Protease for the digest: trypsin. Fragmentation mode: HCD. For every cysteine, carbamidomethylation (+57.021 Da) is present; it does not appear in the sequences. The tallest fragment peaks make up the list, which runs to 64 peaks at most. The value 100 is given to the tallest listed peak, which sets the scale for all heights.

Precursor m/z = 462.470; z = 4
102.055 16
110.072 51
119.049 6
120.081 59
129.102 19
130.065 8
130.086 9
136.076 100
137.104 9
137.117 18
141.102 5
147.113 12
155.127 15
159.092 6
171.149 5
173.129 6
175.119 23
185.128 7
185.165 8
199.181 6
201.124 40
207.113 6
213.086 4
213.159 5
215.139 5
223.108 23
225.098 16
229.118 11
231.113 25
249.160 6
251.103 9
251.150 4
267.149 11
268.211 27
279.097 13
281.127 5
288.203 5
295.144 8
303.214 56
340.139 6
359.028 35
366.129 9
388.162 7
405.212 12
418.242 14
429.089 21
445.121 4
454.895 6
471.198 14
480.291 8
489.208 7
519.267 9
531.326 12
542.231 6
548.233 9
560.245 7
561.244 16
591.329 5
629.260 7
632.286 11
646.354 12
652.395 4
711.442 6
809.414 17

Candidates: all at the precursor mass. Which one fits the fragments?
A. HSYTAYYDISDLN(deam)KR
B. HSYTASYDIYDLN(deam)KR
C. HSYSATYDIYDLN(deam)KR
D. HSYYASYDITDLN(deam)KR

Candidate B: HSYTASYDIYDLN(deam)KR. Matched b and y ions stand at 9 for A, 12 for B, 10 for C and 7 for D.

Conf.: almost certain
Fragment annotation: Imm-H (110.07); Imm-Y (136.08); y1 (175.12); b2 (225.10); y2 (303.21); internal-SYD (366.13); b3 (388.16); y6^2 (405.21); y3 (418.24); b4-H2O (471.20); b4 (489.21); y8^2 (519.27); y4 (531.33); b5-H2O (542.23); b5 (560.25); y5 (646.35); y6 (809.41)